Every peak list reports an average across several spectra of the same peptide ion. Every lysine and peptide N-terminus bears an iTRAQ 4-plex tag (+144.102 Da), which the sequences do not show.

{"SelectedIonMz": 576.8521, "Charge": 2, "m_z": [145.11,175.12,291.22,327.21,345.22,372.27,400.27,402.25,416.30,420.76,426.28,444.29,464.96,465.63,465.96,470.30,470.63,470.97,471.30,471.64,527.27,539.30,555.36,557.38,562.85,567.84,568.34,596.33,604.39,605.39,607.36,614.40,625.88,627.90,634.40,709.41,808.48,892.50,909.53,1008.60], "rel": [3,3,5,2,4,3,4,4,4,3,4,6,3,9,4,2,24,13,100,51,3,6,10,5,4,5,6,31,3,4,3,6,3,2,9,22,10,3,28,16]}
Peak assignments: 175.12: y1 +R, 402.25: y3 +VQ, 539.30: y4 +H, 596.33: y5 +G, 709.41: y6 +L, 808.48: y7 +V, 909.53: y8 +T, 345.22: b2 +VT, 444.29: b3 +V, 557.38: b4 +L, 614.40: b5 +G, 892.50: y8-NH3, 327.21: b2-H2O, 426.28: b3-H2O, 416.30: a3, 567.84: precursor-H2O++, 568.34: precursor-NH3++, 145.11: cleaved tag
Putative IDs:
1) VTVLGHVQR: very high, 99%
Molecular formula: C48[13C]3H89N16[15N]O13; Monoisotopic mass: 1151.6897 Da; Matched intensity: 36%; Residues the ladder does not order: V7-Q8

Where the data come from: The sample was sourced from Plasmodium falciparum. Fragmentation mode: HCD.